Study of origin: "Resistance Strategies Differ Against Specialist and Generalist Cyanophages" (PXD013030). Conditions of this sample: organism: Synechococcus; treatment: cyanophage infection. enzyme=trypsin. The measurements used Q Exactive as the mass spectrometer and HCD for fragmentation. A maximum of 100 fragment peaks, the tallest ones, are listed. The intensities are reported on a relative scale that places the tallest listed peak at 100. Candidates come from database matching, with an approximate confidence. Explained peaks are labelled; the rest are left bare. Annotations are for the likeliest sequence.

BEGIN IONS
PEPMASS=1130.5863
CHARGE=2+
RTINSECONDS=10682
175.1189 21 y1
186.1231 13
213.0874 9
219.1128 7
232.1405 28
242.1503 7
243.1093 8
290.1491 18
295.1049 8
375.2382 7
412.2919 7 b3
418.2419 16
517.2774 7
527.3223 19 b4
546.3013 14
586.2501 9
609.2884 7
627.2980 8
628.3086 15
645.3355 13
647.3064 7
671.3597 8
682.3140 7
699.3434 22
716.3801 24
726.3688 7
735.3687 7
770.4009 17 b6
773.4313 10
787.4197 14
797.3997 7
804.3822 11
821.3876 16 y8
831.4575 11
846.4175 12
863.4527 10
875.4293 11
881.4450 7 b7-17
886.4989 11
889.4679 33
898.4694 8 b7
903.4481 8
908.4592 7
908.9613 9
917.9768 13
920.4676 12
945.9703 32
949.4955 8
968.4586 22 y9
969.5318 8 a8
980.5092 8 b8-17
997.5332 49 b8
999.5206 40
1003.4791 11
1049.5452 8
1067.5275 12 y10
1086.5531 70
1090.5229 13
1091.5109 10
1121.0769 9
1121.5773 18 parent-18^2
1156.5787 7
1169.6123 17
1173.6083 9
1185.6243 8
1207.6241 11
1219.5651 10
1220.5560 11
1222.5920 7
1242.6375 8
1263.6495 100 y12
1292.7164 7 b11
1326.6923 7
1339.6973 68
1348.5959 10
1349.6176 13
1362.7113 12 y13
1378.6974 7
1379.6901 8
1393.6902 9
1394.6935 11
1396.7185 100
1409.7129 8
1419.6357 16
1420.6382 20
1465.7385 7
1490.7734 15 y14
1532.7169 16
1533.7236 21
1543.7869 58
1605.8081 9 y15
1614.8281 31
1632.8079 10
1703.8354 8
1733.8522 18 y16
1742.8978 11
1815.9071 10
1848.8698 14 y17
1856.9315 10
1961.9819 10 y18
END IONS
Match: K(+57.02)LIDQDQVPVVFGGWTSASR
Estimated confidence: low, 55%
Runners-up: (+57.02)-KLIDQDQVPVVFGGWTSASR [very low, 30%]
Positional isomers that this scan does not fully resolve.
Another precursor seems to contribute: FAALNQAFGPGVSPENLQSVGR [z=2] - b2 219.11, y2 232.14, b3 290.15, y4 418.24, b5 517.28, y5 546.30, b6 645.34, y7 773.43, b9 920.47, y9 999.52, y10 1086.55, b12 1173.61, y11 1185.62, y12 1242.64, y13 1339.70, y14 1396.72, y15 1543.79, y16 1614.83, y18 1856.93